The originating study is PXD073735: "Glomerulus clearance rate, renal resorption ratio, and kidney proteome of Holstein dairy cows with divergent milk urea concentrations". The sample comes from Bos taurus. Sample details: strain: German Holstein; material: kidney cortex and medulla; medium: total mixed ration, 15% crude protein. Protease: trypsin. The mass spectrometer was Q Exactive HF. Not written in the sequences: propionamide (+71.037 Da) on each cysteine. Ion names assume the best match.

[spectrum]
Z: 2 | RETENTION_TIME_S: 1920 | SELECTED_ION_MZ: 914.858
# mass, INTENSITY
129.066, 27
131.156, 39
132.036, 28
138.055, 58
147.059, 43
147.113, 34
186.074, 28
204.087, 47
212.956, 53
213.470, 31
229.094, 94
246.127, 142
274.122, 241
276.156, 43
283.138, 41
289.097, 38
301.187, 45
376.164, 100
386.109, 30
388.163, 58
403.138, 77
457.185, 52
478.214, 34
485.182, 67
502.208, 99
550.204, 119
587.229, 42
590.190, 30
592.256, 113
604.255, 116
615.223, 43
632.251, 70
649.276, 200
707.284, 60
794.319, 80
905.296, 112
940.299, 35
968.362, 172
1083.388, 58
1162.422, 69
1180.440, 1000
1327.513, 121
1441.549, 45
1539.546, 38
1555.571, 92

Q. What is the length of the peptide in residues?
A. 15 residues in total.

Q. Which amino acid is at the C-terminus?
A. K, lysine.

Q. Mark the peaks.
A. y1 +K = 147.113, y2 +E = 276.156, y4 +SD = 478.214, y5 +N = 592.256, y6 +D = 707.284, y7 +S = 794.319, y8 +C = 968.362, y9 +D = 1083.388, y10 +P = 1180.440, y11 +F = 1327.513, y12 +N = 1441.549, b2 +VC = 274.122, b3 +N = 388.163, b4 +N = 502.208, b5 +F = 649.276, y10-H2O = 1162.422, b4-NH3 = 485.182, b5-NH3 = 632.251, a2 = 246.127, NN internal = 229.094, CN internal = 289.097, NNF internal = 376.164, CNN internal = 403.138, CNNF internal = 550.204

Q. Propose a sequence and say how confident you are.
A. VCNNFPDCSDNSDEK
P(correct): 99%
Alternatives: nothing close

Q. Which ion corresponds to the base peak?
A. m/z 1180.440: y10, the last 10 residues (PDCSDNSDEK), charge 1+.

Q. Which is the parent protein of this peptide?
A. Low-density lipoprotein receptor-related protein 2 (LRP2, F1N6H1), residues 3089 to 3103.

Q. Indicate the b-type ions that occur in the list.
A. b2, b3, b4 and b5.

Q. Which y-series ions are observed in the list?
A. y1, y2, y4, y5, y6, y7, y8, y9, y10, y11 and y12.